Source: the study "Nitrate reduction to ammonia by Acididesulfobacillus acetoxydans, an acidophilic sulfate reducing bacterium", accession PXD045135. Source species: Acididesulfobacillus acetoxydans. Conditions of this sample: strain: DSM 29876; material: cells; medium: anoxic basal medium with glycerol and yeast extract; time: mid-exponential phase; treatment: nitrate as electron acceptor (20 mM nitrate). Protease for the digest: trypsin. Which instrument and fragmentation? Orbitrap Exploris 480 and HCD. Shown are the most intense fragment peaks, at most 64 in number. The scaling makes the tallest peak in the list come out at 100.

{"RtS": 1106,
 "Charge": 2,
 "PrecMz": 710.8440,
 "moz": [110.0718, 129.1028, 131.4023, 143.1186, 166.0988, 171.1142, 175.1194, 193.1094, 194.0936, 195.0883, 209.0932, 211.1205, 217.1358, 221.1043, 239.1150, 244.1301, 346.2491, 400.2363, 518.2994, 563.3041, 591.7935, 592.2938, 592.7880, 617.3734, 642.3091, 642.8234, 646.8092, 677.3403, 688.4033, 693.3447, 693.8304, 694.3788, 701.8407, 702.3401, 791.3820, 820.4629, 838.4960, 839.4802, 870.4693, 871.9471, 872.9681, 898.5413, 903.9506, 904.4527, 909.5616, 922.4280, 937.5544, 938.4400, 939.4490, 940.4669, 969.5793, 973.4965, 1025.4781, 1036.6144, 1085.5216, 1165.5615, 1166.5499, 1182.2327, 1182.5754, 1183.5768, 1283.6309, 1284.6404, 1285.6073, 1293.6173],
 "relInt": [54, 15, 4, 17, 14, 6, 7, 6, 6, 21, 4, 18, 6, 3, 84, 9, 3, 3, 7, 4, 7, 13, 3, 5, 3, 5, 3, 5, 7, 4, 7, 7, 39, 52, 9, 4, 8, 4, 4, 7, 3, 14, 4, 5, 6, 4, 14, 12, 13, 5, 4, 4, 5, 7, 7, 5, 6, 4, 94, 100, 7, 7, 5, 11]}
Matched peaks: 110.07 Imm-H | 211.12 a2 | 221.10 b2-H2O | 239.12 b2 | 244.13 y2 | 400.24 y3 | 563.30 y4 | 591.79 y9++ | 642.31 y10++ | 677.34 y5 | 701.84 parent-H2O++ | 702.34 parent-NH3++ | 791.38 y6 | 938.44 y7 | 939.45 y7 M+1 | 1085.52 y8 | 1165.56 y9-NH3 | 1182.58 y9 | 1183.58 y9 M+1 | 1283.63 y10 | 1284.64 y10 M+1
Assignment: HTPFFNNYRPQ, probability 0.99
Mods: none; Chemical formula: C66H89N19O17; Monoisotopic mass: 1419.6684 Da; Precursor mass error: +3.6 ppm; Share of listed intensity explained: 65%; From protein: Elongation factor Tu (tuf, A0A8S0W6T7); Specificity: one end was not made by the enzyme; Stretches of unproven order: P10-Q11